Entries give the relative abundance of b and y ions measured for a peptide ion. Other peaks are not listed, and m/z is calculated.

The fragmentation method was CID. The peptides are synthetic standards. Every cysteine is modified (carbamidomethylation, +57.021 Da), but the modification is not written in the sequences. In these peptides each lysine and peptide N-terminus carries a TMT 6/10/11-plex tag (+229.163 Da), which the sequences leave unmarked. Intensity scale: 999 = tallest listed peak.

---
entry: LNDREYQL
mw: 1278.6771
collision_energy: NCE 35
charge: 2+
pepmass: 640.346
mz_values: [260.160, 343.254, 364.716, 412.201, 423.224, 429.238, 457.297, 469.222, 510.769, 552.266, 572.324, 574.799, 708.367, 728.425, 823.394, 857.468, 937.437, 1020.531, 1148.590]
intensity_values: [20, 110, 90, 20, 10, 170, 80, 20, 90, 30, 889, 999, 739, 30, 60, 30, 150, 30, 20]
assignment: ["y2", "b1", "b4++", "y6++", "y3", "b5++", "b2", "y7++", "b6++", "y4", "b3", "b7++", "y5", "b4", "y6", "b5", "y7", "b6", "b7"]

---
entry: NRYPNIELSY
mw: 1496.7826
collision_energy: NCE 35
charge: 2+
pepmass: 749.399
mz_values: [269.113, 344.213, 382.197, 437.740, 494.282, 500.314, 558.804, 615.346, 624.324, 658.862, 663.378, 835.420, 874.473, 987.557, 998.483, 1116.600, 1154.584, 1229.684, 1316.716]
intensity_values: [50, 20, 10, 110, 110, 60, 999, 849, 20, 829, 80, 30, 40, 60, 30, 180, 30, 80, 10]
assignment: ["y2", "b1", "y3", "b5++", "b6++", "b2", "b7++", "b8++", "y5", "b9++", "b3", "y7", "b5", "b6", "y8", "b7", "y9", "b8", "b9"]

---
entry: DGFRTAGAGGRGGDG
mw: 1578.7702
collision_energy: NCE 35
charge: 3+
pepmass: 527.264
mz_values: [345.197, 353.198, 402.219, 403.722, 439.240, 467.751, 516.253, 531.780, 549.287, 560.291, 575.253, 589.787, 618.297, 646.290, 666.852, 703.312, 705.388, 774.349, 875.397]
intensity_values: [296, 333, 74, 74, 259, 74, 74, 74, 148, 148, 259, 37, 999, 111, 37, 481, 37, 148, 185]
assignment: ["b1", "b4++", "b2", "b5++", "b6++", "b7++", "y12++", "b9++", "b3", "b10++", "y7", "y13++", "y14++", "y8", "b12++", "y9", "b4", "y10", "y11"]

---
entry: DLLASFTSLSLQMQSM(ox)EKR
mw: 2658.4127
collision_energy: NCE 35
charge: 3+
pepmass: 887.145
mz_values: [345.197, 458.281, 571.365, 642.402, 729.434, 977.551, 1009.516, 1045.035, 1101.577]
intensity_values: [666, 666, 666, 666, 333, 999, 333, 666, 333]
assignment: ["b1", "b2", "b3", "b4", "b5", "b7", "y15++", "y16++", "y17++"]

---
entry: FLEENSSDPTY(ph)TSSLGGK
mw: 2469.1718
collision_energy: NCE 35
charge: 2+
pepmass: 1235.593
mz_values: [376.276, 377.239, 433.297, 490.323, 603.403, 619.365, 690.435, 748.408, 777.467, 862.451, 878.514, 949.483, 1036.515, 1121.544, 1151.542, 1222.592, 1319.645, 1349.642, 1434.672, 1521.703, 1592.672, 1608.736, 1693.720, 1722.778, 1980.868]
intensity_values: [30, 20, 30, 140, 40, 100, 40, 100, 60, 100, 100, 60, 70, 40, 999, 50, 749, 20, 40, 30, 20, 40, 10, 30, 20]
assignment: ["y1", "b1", "y2", "b2", "y4", "b3", "y5", "b4", "y6", "b5", "y7", "b6", "b7", "y8", "b8", "y9", "y10", "b10", "y11", "y12", "b11", "y13", "b12", "y14", "y16"]

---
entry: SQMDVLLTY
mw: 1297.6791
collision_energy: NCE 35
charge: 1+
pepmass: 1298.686
mz_values: [445.261, 576.301, 691.328, 790.397, 903.481, 1016.565, 1117.612]
intensity_values: [40, 60, 869, 619, 969, 999, 509]
assignment: ["b2", "b3", "b4", "b5", "b6", "b7", "b8"]

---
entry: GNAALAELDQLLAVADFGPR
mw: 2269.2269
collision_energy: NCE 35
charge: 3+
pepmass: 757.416
mz_values: [272.172, 329.193, 476.262, 543.309, 591.289, 593.833, 651.346, 656.393, 662.326, 707.888, 727.430, 832.431, 856.473, 945.515, 969.557, 1058.599, 1084.584, 1212.642, 1325.726, 1438.810]
intensity_values: [155, 293, 465, 69, 999, 34, 34, 138, 878, 17, 172, 465, 138, 258, 86, 52, 34, 34, 52, 34]
assignment: ["y2", "y3", "y4", "b4", "y5", "y11++", "y12++", "b5", "y6", "y13++", "b6", "y8", "b7", "y9", "b8", "y10", "b9", "b10", "b11", "b12"]

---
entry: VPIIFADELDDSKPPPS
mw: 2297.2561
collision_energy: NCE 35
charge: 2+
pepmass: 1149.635
mz_values: [329.239, 397.208, 539.375, 652.460, 657.343, 714.856, 754.466, 799.528, 823.909, 841.498, 870.565, 880.451, 936.993, 951.535, 956.525, 985.592, 1000.061, 1048.588, 1071.552, 1097.114, 1114.635, 1184.636, 1227.719, 1313.679, 1342.746, 1428.706, 1457.773, 1499.743, 1544.805, 1646.811, 1759.895, 1872.979, 1902.062, 1970.032, 1999.115]
intensity_values: [70, 270, 80, 100, 50, 20, 80, 110, 30, 460, 90, 30, 100, 999, 330, 370, 180, 290, 280, 190, 180, 90, 180, 130, 480, 60, 549, 80, 60, 90, 30, 10, 410, 220, 10]
assignment: ["b1", "y4", "b3", "b4", "y10++", "y11++", "y5", "b5", "y13++", "y6", "b6", "y14++", "y15++", "b13++", "y7", "b7", "b14++", "b15++", "y8", "b16++", "b8", "y9", "b9", "y10", "b10", "y11", "b11", "y12", "b12", "y13", "y14", "y15", "b13", "y16", "b14"]